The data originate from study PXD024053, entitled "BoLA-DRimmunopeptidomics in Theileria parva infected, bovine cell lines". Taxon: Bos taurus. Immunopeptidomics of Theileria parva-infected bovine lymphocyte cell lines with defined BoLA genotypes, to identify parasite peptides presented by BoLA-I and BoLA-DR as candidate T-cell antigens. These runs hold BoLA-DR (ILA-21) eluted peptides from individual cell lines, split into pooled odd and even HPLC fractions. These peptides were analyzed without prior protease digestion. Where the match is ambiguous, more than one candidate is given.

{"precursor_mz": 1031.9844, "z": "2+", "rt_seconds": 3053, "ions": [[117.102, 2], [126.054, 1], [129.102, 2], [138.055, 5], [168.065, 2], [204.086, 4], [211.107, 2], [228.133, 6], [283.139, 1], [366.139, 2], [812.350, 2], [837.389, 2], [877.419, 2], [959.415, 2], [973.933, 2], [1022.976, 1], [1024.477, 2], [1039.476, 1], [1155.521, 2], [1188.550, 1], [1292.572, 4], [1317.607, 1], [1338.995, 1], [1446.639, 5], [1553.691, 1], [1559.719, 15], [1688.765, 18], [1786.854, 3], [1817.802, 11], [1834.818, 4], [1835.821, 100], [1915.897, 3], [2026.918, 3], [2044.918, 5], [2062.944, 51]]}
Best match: VQPGQNFHMFTKEELEE
Est. probability: 99%
PTMs: none
Bond coverage: 9 of 16
Source protein: Proteasome subunit alpha type-5 (PSMA5, Q5E987)
Position in protein: 220-236
Organism: Bos taurus
Interpreted peaks:
b2-NH3: 211.11
b2: 228.13
int QPG: 283.14
b14++: 837.39
y7: 877.42
y16-NH3++: 973.93
parent-H2O++: 1022.98
y8: 1024.48
b9: 1039.48
y9: 1155.52
y10: 1292.57
y12: 1553.69
b15: 1786.85
y15-H2O: 1817.80
y15: 1835.82
b16: 1915.90
parent: 2062.94